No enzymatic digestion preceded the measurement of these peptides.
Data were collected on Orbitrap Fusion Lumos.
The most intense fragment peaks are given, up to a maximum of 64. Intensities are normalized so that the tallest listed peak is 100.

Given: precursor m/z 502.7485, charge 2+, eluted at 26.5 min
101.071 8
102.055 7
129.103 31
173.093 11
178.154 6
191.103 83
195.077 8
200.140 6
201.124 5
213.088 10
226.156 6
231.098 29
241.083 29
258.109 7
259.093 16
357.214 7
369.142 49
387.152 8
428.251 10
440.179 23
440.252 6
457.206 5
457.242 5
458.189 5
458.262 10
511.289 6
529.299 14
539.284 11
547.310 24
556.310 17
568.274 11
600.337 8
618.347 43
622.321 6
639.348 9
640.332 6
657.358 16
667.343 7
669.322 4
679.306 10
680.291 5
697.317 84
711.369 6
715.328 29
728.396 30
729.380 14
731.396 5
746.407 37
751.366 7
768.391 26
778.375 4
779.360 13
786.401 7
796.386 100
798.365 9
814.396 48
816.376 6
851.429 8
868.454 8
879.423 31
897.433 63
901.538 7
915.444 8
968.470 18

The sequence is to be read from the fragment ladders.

The precursor has m/z 502.7485 and charge 2+, which gives a neutral mass of 1003.482 Da.

For the y series, read from the C-terminus and start from water plus a proton (19.018):
y2 191.103: +172.085 = perhaps A + T (order unknown)
y(n) 547.310: +356.207 = an unresolved gap
y(n) 618.347: +71.037 = A
y(n) 746.407: +128.060 = Q
From the final y ion to the whole peptide (MH+): 258.08 = tentatively E + E

b-ion series, N-terminus onward, starting at 1.007 (a proton):
b2 259.093: +258.086 = tentatively E + E
b3 387.152: +128.059 = Q
b4 458.189: +71.037 = A
b6 715.328: +257.139 = perhaps E + K, or R + T (order unknown)
b7 814.396: +99.068 = V
b8 915.444: +101.048 = T
MH+ less water exceeds the last b ion by 71.04, corresponding to A

From these steps alone: <gap 258.086>QA<gap 257.139>VTA.

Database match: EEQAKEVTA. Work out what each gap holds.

The gap of 258.086 is EE, calculated 258.085.
The gap of 257.139 is KE, calculated 257.138.
The whole peptide comes to 1003.482 Da, against 1003.482 measured.

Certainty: confident
Identified fragments: 191.103: y2 +TA; 547.310: y5 +KEV; 618.347: y6 +A; 746.407: y7 +Q; 259.093: b2 +EE; 387.152: b3 +Q; 458.189: b4 +A; 715.328: b6 +KE; 814.396: b7 +V; 915.444: b8 +T; 173.093: y2-18; 529.299: y5-18; 600.337: y6-18; 728.396: y7-18; 729.380: y7-17; 241.083: b2-18; 369.142: b3-18; 440.179: b4-18; 568.274: b5-18; 697.317: b6-18; 796.386: b7-18; 897.433: b8-18; 102.055: a1; 231.098: a2; 786.401: a7; 200.140: int. AK; 201.124: int. VT; 258.109: int. EQ; 357.214: int. KEV; 428.251: int. AKEV; 457.242: int. EQAK; 458.262: int. KEVT; 101.071: Q immonium